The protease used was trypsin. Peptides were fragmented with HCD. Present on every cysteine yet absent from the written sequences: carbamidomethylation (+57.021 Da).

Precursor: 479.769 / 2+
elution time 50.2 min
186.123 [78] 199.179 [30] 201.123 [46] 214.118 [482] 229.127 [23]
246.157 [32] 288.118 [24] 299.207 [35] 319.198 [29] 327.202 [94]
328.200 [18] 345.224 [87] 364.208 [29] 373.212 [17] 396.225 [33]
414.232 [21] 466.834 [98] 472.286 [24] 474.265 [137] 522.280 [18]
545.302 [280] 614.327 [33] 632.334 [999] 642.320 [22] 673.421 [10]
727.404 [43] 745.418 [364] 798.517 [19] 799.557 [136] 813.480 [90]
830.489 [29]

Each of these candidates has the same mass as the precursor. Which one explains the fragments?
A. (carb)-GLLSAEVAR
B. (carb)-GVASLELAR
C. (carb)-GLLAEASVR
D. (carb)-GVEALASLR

Answer: A
The b and y ion matches total 10 for A, 1 for B, 5 for C and 0 for D.

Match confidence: very strong
Ion assignments:
186.123 a2
201.123 int LS
214.118 b2
229.127 y2-NH3
246.157 y2
288.118 int SAE
299.207 a3
327.202 b3
328.200 y3-NH3
345.224 y3
364.208 y7-H2O^2+
373.212 y7^2+
396.225 b4-H2O
414.232 b4
474.265 y4
545.302 y5
614.327 y6-H2O
632.334 y6
727.404 y7-H2O
745.418 y7